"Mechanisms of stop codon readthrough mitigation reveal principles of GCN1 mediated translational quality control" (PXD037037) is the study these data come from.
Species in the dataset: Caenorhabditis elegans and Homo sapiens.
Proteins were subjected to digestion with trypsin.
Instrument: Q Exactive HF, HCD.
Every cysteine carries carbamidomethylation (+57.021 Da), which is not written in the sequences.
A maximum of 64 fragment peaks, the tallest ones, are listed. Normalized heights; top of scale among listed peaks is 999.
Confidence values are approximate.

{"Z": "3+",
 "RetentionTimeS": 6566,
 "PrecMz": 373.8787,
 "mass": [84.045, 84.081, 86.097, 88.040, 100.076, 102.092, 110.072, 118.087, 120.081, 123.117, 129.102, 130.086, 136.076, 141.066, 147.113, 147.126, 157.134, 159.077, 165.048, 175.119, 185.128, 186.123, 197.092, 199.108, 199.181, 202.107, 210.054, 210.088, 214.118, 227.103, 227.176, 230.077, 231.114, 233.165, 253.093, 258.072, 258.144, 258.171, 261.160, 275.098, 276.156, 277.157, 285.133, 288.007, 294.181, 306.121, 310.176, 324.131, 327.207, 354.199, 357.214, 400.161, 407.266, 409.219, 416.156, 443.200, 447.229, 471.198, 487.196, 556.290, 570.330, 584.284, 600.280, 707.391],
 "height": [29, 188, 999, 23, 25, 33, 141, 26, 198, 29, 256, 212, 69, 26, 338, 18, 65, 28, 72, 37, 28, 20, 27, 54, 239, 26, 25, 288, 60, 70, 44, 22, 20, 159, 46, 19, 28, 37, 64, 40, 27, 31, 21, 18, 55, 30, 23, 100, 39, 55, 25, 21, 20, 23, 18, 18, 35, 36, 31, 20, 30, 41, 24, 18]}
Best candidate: LIADH(ox)FLFK (weak)
Precursor neutral mass: 1118.614 Da
What each peak is: 84.081 is immonium K-NH3 | 86.097 is immonium L/I | 88.040 is immonium D | 110.072 is immonium H | 120.081 is immonium F | 129.102 is y1-H2O | 130.086 is y1-NH3 | 147.113 is y1 | 157.134 is internal IA-CO | 185.128 is internal IA | 199.181 is a2 | 227.176 is b2 | 233.165 is internal FL-CO | 261.160 is internal FL | 277.157 is y2-NH3 | 294.181 is y2 | 354.199 is y5 2+ | 407.266 is y3 | 416.156 is internal DH(ox)F | 447.229 is y7 2+ | 487.196 is internal ADH(ox)F | 707.391 is y5